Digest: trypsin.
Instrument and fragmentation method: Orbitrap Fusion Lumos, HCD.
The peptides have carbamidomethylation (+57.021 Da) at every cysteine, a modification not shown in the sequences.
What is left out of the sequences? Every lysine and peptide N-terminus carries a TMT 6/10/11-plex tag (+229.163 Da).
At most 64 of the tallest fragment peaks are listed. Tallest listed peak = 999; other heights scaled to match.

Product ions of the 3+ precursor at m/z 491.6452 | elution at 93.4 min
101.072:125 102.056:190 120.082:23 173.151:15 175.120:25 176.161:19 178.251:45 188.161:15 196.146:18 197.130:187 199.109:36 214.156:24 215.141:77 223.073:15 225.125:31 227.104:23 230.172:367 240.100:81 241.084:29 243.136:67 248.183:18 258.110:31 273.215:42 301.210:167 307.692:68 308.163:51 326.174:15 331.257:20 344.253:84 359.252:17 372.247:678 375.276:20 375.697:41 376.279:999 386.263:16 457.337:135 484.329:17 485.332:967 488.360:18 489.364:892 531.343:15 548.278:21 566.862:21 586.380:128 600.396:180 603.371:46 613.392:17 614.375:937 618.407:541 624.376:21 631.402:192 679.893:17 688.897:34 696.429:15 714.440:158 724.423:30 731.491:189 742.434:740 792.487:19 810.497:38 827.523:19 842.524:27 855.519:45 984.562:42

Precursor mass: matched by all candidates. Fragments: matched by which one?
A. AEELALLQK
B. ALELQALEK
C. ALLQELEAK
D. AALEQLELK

Choose D, AALEQLELK. Series b and y, matched ions: 2 for A, 4 for B, 2 for C and 11 for D.

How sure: 99%
Matched peaks:
376.28  y1
485.33  b3
614.38  b4
489.36  y2
742.43  b5
372.25  b2
618.41  y3
230.17  tag ion
102.06  immonium E
731.49  y4
600.40  y3-H2O
301.21  b1
714.44  a5
457.34  a3
586.38  a4
101.07  immonium Q
344.25  a2
240.10  int(EQ-H2O)
215.14  int(LE-CO)
243.14  int(LE)
855.52  b6
984.56  b7
273.22  a1
225.13  int(LE-H2O)
258.11  int(EQ)
724.42  b5-H2O
842.52  y5-NH3
827.52  a6
359.25  y1-NH3